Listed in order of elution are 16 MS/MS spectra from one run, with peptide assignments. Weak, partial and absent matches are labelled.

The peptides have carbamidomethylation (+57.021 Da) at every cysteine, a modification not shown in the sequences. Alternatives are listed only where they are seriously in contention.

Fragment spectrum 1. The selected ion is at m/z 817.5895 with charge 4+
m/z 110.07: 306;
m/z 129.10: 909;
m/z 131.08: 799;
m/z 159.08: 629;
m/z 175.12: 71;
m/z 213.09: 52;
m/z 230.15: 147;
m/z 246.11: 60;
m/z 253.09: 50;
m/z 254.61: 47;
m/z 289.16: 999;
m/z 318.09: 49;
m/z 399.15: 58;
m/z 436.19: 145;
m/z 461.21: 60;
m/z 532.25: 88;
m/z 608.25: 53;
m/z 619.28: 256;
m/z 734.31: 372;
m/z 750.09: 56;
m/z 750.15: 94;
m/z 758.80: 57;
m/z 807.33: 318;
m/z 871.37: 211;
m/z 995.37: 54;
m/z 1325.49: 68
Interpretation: SASDDDNASKDETSTKPDADSEQHDSAGDNR selected as M+2
Posterior probability: 0.90
Could also be: nothing close
Fragment assignments: 175.12 [y1], 289.16 [y2], 461.21 [y4], 532.25 [y5], 619.28 [y6], 734.31 [y7], 871.37 [y8], 436.19 [y8 2+], 608.25 [y11 2+], 758.80 [y14 2+], 807.33 [y15 2+], 159.08 [b2], 246.11 [b3], 131.08 [a2], 213.09 [int. PD], 230.15 [int. TK], 253.09 [int. HD], 318.09 [int. SDD], 399.15 [int. PDAD], 110.07 [immonium H]

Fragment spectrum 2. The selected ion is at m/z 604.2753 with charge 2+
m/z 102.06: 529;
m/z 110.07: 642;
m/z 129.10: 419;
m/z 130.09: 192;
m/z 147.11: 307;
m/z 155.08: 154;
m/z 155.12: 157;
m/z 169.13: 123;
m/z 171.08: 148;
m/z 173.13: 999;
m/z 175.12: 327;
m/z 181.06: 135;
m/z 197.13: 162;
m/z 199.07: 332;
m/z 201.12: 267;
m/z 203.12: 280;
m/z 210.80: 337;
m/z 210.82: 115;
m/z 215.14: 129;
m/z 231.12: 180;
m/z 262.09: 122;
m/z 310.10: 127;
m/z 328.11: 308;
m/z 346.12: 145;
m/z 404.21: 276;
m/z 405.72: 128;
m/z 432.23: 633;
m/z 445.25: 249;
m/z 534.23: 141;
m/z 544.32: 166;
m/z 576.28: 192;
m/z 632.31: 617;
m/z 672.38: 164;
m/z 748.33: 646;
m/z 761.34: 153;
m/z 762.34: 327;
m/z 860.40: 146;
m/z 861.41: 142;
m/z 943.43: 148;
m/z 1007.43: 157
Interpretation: ESEIGDGSPGMK selected as M+1
Posterior probability: 0.85
Could also be: nothing close
Fragment assignments: 147.11 [y1], 432.23 [y4], 576.28 [y6], 748.33 [y8], 861.41 [y9], 346.12 [b3], 129.10 [y1-H2O], 130.09 [y1-NH3], 199.07 [b2-H2O], 328.11 [b3-H2O], 102.06 [a1]

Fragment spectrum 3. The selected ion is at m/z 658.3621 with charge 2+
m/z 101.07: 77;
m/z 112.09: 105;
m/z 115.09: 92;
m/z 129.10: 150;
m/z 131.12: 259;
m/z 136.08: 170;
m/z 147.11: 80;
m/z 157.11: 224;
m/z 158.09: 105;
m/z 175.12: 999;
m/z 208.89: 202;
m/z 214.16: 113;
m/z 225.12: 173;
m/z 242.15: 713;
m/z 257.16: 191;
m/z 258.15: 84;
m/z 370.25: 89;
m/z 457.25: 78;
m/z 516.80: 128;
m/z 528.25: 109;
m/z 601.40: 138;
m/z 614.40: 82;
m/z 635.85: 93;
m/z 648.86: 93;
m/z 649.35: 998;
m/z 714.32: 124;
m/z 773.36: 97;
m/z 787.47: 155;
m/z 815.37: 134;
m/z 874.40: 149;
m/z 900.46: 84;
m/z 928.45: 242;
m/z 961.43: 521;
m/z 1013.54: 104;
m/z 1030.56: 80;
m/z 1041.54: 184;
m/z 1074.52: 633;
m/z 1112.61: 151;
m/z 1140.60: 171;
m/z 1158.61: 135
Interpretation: RQNEGETIIVR selected as M+1
Posterior probability: 0.99
Could also be: nothing close
Fragment assignments: 175.12 [y1], 601.40 [y5], 787.47 [y7], 1030.56 [y9], 1158.61 [y10], 528.25 [b4], 714.32 [b6], 815.37 [b7], 928.45 [b8], 1041.54 [b9], 1140.60 [b10], 157.11 [y1-H2O], 158.09 [y1-NH3], 257.16 [y2-NH3], 370.25 [y3-NH3], 1013.54 [y9-NH3], 900.46 [a8], 1112.61 [a10], 648.86 [p-H2O 2+], 649.35 [p-NH3 2+], 101.07 [immonium Q], 112.09 [immonium R-NH3]

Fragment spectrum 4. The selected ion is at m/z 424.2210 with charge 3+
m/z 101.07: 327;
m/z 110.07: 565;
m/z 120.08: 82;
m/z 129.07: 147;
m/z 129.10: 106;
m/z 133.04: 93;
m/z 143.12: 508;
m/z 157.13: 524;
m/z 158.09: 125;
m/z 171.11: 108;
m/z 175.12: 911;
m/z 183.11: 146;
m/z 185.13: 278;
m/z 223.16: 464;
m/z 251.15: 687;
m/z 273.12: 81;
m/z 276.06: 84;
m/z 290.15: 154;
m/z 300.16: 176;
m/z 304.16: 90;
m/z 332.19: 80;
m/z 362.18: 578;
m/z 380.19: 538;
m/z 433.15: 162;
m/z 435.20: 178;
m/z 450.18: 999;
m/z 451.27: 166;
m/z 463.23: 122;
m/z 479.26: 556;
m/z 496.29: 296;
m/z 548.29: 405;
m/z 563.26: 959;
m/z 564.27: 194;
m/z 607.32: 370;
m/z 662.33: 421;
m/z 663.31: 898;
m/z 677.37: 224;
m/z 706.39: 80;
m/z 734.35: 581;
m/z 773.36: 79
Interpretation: HIEVQVLCDR selected as M+2
Posterior probability: 0.99
Could also be: nothing close
Fragment assignments: 175.12 [y1], 290.15 [y2], 450.18 [y3], 563.26 [y4], 662.33 [y5], 251.15 [b2], 380.19 [b3], 479.26 [b4], 607.32 [b5], 304.16 [b5 2+], 706.39 [b6], 158.09 [y1-NH3], 273.12 [y2-NH3], 433.15 [y3-NH3], 773.36 [y6-NH3], 362.18 [b3-H2O], 223.16 [a2], 451.27 [a4], 276.06 [int. CD], 101.07 [immonium Q], 110.07 [immonium H], 133.04 [immonium C(cam)]

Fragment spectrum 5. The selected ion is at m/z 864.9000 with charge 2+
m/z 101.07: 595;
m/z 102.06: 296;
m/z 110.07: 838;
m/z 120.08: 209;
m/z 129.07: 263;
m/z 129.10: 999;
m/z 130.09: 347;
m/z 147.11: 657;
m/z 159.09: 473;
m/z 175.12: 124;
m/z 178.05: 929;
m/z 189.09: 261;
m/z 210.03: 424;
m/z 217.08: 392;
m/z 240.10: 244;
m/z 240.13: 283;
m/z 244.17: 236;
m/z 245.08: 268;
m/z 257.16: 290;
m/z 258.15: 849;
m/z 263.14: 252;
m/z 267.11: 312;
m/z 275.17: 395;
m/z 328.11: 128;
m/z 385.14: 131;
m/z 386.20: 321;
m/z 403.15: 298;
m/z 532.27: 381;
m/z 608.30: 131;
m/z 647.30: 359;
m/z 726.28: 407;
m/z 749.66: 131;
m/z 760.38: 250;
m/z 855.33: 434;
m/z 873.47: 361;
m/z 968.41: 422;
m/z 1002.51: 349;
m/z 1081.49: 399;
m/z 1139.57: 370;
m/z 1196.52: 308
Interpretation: DTEGWHELIDEQQK selected as M+1
Posterior probability: 0.99
Could also be: nothing close
Fragment assignments: 147.11 [y1], 275.17 [y2], 532.27 [y4], 647.30 [y5], 760.38 [y6], 873.47 [y7], 1002.51 [y8], 1139.57 [y9], 217.08 [b2], 403.15 [b4], 726.28 [b6], 855.33 [b7], 968.41 [b8], 1081.49 [b9], 1196.52 [b10], 129.10 [y1-H2O], 130.09 [y1-NH3], 257.16 [y2-H2O], 258.15 [y2-NH3], 386.20 [y3-NH3], 328.11 [b3-H2O], 385.14 [b4-H2O], 189.09 [a2], 245.08 [int. DE], 267.11 [int. HE], 101.07 [immonium Q], 102.06 [immonium E], 110.07 [immonium H], 159.09 [immonium W]

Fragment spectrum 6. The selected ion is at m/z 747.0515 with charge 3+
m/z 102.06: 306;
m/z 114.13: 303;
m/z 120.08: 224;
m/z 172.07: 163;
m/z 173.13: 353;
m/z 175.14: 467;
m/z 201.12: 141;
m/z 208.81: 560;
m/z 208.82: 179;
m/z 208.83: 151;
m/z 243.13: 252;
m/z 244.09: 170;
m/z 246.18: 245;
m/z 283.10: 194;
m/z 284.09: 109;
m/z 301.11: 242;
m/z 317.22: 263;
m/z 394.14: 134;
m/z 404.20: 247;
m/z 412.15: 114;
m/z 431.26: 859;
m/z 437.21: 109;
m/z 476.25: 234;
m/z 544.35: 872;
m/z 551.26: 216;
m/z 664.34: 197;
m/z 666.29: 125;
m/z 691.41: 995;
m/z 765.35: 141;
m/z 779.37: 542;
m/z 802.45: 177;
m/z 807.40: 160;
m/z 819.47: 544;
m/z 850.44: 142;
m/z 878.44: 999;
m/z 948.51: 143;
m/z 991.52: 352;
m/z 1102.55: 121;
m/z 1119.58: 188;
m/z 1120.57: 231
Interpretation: IMTRMGKDALEAIQGDNFVK selected as M+2
Posterior probability: 0.55
Could also be: nothing close
Fragment assignments: 246.18 [y2], 807.40 [y7], 404.20 [y7 2+], 991.52 [y9], 1120.57 [y10], 1102.55 [y10-H2O], 243.13 [b4-NH3 2+], 102.06 [immonium E], 120.08 [immonium F]

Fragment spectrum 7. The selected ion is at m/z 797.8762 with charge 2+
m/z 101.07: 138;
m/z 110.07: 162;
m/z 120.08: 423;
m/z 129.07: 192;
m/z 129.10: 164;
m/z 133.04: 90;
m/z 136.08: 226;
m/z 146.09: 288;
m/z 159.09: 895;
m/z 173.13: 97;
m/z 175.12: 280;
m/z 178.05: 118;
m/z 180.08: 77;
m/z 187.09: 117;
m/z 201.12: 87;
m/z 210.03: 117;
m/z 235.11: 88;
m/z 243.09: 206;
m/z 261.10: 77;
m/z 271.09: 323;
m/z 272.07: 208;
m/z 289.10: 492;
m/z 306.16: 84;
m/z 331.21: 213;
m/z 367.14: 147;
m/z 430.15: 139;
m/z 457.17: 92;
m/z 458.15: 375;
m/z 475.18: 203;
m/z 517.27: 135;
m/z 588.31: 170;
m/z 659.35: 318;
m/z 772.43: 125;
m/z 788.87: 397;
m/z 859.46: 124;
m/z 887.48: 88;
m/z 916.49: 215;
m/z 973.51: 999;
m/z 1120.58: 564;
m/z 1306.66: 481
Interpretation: QCWFGGSIAAGEGVR
Posterior probability: 0.99
Could also be: nothing close
Fragment assignments: 175.12 [y1], 331.21 [y3], 517.27 [y5], 588.31 [y6], 659.35 [y7], 772.43 [y8], 859.46 [y9], 916.49 [y10], 973.51 [y11], 1120.58 [y12], 1306.66 [y13], 289.10 [b2], 475.18 [b3], 271.09 [b2-H2O], 272.07 [b2-NH3], 457.17 [b3-H2O], 458.15 [b3-NH3], 101.07 [a1], 261.10 [a2], 788.87 [p-H2O 2+], 129.07 [int. AG], 173.13 [int. SI-CO], 201.12 [int. SI], 120.08 [immonium F], 133.04 [immonium C(cam)], 159.09 [immonium W]

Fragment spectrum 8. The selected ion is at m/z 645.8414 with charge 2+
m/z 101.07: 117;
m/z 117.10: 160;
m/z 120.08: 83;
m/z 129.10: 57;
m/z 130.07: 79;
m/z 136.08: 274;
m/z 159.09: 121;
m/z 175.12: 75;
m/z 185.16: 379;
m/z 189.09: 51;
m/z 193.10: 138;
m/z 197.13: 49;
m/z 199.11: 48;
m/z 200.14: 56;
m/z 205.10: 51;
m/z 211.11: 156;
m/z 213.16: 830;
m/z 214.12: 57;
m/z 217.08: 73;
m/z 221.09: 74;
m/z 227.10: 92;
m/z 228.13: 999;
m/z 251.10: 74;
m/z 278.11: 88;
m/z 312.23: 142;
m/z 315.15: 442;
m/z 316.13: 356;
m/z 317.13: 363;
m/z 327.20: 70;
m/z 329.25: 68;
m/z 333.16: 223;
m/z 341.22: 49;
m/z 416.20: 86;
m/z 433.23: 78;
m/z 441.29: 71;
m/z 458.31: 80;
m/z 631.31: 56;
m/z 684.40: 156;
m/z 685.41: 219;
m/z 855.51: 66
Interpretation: QLWMEEINVK selected as M+1
Posterior probability: 0.55
Could also be: nothing close
Fragment assignments: 129.10 [y1-H2O], 101.07 [a1], 159.09 [immonium W]

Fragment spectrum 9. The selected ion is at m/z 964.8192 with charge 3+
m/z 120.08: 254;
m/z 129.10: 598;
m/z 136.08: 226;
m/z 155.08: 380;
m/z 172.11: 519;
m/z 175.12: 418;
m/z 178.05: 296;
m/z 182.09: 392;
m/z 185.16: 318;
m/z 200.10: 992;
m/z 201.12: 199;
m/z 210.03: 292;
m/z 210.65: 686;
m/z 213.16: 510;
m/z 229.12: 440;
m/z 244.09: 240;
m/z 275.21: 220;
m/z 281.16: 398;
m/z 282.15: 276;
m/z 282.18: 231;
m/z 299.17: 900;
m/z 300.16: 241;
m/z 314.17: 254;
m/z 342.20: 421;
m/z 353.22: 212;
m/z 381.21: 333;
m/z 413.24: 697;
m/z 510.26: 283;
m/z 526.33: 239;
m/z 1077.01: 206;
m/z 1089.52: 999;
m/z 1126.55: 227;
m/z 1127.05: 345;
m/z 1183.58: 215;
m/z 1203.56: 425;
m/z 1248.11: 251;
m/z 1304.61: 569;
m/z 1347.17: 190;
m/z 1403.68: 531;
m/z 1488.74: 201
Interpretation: QAVVEIVNEICSESKDDDSIASNLKK selected as M+1
Posterior probability: 0.60
Could also be: nothing close
Fragment assignments: 275.21 [y2], 1077.01 [y19 2+], 1126.55 [y20 2+], 200.10 [b2], 299.17 [b3], 129.10 [y1-H2O], 182.09 [b2-H2O], 281.16 [b3-H2O], 282.15 [b3-NH3], 381.21 [b4-NH3], 510.26 [b5-NH3], 172.11 [a2], 342.20 [int. VEI], 1127.05 [y20 2+ iso1]

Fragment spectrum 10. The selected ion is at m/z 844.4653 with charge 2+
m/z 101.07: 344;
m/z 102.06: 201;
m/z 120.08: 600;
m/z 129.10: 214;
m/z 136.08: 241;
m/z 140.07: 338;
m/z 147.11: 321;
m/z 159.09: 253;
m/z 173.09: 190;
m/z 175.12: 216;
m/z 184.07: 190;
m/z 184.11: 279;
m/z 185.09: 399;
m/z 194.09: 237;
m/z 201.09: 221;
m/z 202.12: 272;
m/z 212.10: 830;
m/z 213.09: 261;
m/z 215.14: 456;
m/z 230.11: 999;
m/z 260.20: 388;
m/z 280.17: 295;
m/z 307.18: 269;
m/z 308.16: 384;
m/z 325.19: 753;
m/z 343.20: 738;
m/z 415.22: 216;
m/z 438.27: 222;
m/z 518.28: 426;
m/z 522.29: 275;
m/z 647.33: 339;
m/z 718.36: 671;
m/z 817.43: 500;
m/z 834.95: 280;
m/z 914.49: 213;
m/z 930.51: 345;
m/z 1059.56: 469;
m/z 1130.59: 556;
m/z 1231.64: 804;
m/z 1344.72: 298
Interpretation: QTLLTAELVAEEELK selected as M+1
Posterior probability: 0.99
Could also be: nothing close
Fragment assignments: 147.11 [y1], 260.20 [y2], 518.28 [y4], 647.33 [y5], 718.36 [y6], 817.43 [y7], 930.51 [y8], 1059.56 [y9], 1130.59 [y10], 1231.64 [y11], 1344.72 [y12], 230.11 [b2], 343.20 [b3], 129.10 [y1-H2O], 212.10 [b2-H2O], 213.09 [b2-NH3], 325.19 [b3-H2O], 438.27 [b4-H2O], 101.07 [a1], 202.12 [a2], 834.95 [p-H2O 2+], 173.09 [int. TA], 201.09 [int. AE], 215.14 [int. TL], 415.22 [int. LTAE], 102.06 [immonium E]

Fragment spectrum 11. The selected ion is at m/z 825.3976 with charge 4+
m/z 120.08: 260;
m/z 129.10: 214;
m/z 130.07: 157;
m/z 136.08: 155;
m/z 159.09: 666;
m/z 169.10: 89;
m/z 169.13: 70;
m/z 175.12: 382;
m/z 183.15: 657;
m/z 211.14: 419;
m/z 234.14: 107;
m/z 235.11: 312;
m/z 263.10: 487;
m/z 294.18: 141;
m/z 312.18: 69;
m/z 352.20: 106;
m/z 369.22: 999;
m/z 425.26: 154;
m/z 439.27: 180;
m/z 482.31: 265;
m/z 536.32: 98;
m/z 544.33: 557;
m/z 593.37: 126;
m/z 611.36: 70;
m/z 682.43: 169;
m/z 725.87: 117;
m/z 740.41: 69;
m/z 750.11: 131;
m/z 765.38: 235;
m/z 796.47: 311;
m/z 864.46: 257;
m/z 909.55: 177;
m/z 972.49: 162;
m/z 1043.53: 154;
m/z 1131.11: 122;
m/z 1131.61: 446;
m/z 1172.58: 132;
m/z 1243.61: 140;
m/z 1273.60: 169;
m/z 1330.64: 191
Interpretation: ENHLTGLVWGGSGGSSGGTAAASAEATMESVLHR selected as M+1
Posterior probability: 0.90
Could also be: nothing close
Fragment assignments: 175.12 [y1], 312.18 [y2], 425.26 [y3], 611.36 [y5], 740.41 [y6], 972.49 [y8], 1043.53 [y9], 1172.58 [y10], 1243.61 [y11], 1330.64 [y12], 765.38 [b7], 864.46 [b8], 352.20 [int. HLT], 159.09 [immonium W]

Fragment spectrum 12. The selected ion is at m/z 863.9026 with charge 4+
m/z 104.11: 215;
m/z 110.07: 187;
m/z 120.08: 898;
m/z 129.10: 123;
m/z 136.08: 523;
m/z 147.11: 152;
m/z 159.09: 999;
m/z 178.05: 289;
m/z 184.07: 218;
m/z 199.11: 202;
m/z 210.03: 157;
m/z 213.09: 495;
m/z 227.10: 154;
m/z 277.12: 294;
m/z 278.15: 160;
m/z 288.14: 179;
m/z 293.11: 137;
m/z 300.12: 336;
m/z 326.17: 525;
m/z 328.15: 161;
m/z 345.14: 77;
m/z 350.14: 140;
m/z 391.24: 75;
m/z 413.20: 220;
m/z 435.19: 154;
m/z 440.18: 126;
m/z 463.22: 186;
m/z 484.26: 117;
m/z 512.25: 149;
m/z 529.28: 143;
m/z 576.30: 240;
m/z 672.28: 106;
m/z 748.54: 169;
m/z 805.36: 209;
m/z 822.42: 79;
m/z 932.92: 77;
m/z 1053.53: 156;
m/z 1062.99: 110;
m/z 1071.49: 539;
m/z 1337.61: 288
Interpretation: GTFEYLSPDLWPEANAANHPYAEHSDFLMK selected as M+2
Posterior probability: 0.60
Could also be: nothing close
Fragment assignments: 147.11 [y1], 278.15 [y2], 391.24 [y3], 1071.49 [y19 2+], 435.19 [b4], 129.10 [y1-H2O], 288.14 [b3-H2O], 199.11 [int. PE-CO], 213.09 [int. PD], 227.10 [int. PE], 277.12 [int. FE], 293.11 [int. EY], 300.12 [int. SPD], 326.17 [int. PDL], 350.14 [int. SDF], 413.20 [int. LSPD], 440.18 [int. FEY], 463.22 [int. SDFL], 512.25 [int. PDLW], 110.07 [immonium H], 120.08 [immonium F], 136.08 [immonium Y], 159.09 [immonium W]

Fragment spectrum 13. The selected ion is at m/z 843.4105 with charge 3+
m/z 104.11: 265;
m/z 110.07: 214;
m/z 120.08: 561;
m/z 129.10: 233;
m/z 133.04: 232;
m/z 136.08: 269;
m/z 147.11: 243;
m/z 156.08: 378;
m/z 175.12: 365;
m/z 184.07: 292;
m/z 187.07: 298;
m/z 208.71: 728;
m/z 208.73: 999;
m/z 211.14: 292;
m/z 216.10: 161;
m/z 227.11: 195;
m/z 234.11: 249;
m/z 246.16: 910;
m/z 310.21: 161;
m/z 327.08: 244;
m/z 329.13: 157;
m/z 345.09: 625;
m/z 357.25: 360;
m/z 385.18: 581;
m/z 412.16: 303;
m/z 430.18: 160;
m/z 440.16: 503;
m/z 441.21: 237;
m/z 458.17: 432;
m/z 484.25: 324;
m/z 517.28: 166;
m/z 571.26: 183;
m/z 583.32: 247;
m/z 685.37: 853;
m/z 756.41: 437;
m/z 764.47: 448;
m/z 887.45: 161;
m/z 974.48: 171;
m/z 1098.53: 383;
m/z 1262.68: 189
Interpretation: IPVPFPLP(ox)DTNACDSMAPACPLK selected as M+1
Posterior probability: 0.75
Could also be: IPVPFP(ox)LPDTNACDSMAPACPLK selected as M+1 0.05; IPVP(ox)FPLPDTNACDSMAPACPLK selected as M+1 0.05
These differ only in where the modification sits.
Fragment assignments under the best match: 147.11 [y1], 357.25 [y3], 517.28 [y4], 685.37 [y6], 756.41 [y7], 887.45 [y8], 974.48 [y9], 211.14 [b2], 310.21 [b3], 764.47 [b7], 129.10 [y1-H2O], 329.13 [int. PAC], 120.08 [immonium F], 133.04 [immonium C(cam)]

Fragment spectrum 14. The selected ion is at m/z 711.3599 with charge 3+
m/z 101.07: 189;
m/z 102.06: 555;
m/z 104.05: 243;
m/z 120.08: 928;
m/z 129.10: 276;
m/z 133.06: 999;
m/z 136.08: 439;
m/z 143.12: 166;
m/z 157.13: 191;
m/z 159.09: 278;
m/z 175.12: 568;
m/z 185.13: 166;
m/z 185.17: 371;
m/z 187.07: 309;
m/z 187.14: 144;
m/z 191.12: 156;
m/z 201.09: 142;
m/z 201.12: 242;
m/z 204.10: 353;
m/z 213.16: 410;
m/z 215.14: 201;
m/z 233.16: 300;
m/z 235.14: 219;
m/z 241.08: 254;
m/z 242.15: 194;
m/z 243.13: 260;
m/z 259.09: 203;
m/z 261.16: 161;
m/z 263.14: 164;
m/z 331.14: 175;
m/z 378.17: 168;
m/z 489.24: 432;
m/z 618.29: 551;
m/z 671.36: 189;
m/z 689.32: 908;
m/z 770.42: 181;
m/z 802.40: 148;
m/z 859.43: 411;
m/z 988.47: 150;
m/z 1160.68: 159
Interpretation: VGMAALQVLEEEGLAENAER selected as M+3
Posterior probability: 0.90
Could also be: nothing close
Fragment assignments: 175.12 [y1], 489.24 [y4], 618.29 [y5], 689.32 [y6], 802.40 [y7], 859.43 [y8], 988.47 [y9], 671.36 [b7], 770.42 [b8], 129.10 [a2], 242.15 [int. GLA], 331.14 [int. GMAA], 101.07 [immonium Q], 102.06 [immonium E], 104.05 [immonium M]

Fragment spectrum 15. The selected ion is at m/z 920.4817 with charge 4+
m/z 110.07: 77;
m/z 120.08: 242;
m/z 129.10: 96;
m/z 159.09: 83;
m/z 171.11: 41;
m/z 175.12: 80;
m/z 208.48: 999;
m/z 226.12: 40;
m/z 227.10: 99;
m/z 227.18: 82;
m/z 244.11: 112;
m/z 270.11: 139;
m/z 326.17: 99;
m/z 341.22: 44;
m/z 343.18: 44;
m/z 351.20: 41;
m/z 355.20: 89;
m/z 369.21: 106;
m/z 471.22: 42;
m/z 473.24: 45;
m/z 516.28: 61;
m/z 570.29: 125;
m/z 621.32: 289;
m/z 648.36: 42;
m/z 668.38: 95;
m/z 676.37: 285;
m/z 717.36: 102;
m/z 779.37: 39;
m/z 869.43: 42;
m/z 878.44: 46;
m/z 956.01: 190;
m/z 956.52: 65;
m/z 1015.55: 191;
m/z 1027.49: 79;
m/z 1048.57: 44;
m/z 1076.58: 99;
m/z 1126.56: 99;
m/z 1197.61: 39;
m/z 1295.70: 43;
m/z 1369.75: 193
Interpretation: ASAQFNHLSAVAESIGALGWVAQPEKPAPFVESLR selected as M+1
Posterior probability: 0.90
Could also be: nothing close
Fragment assignments: 175.12 [y1], 1015.55 [y9], 1369.75 [y12], 956.01 [y17 2+], 1076.58 [y20 2+], 869.43 [b8], 1027.49 [b10], 1126.56 [b11], 1197.61 [b12], 676.37 [y12-H2O 2+], 343.18 [int. GWV], 355.20 [int. PEK], 473.24 [int. PFVE], 110.07 [immonium H], 120.08 [immonium F], 159.09 [immonium W]

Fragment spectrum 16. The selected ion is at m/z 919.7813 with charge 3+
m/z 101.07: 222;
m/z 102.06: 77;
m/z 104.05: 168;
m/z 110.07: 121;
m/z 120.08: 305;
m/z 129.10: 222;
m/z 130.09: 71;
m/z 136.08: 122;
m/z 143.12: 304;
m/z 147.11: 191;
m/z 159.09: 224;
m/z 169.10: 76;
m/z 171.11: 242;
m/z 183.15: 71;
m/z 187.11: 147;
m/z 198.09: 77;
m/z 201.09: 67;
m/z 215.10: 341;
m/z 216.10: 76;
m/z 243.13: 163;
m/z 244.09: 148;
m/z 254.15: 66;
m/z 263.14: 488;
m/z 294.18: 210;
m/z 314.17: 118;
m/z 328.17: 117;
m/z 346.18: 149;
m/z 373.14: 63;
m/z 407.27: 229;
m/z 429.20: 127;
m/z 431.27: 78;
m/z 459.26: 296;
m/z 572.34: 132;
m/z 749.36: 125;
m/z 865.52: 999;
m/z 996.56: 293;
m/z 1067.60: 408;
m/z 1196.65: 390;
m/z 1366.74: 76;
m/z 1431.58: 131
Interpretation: VDVDENEETAGSQGIEAM(ox)PTFLLFK selected as M+1
Posterior probability: 0.85
Could also be: nothing close
Fragment assignments: 147.11 [y1], 294.18 [y2], 407.27 [y3], 865.52 [y7], 215.10 [b2], 314.17 [b3], 429.20 [b4], 1431.58 [b14], 129.10 [y1-H2O], 130.09 [y1-NH3], 187.11 [a2], 198.09 [int. AGS-H2O], 216.10 [int. AGS], 328.17 [int. PTF-H2O], 346.18 [int. PTF], 373.14 [int. ENE], 459.26 [int. PTFL], 572.34 [int. PTFLL], 101.07 [immonium Q], 102.06 [immonium E], 104.05 [immonium M], 120.08 [immonium F]

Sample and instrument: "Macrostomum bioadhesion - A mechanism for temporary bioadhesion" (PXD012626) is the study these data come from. Sample origin: Macrostomum lignano. The sample: strain: DV1; material: tail tissue; extract: deglycosylated. Protein digestion was performed with trypsin. Instrument = Q Exactive; fragmentation = HCD.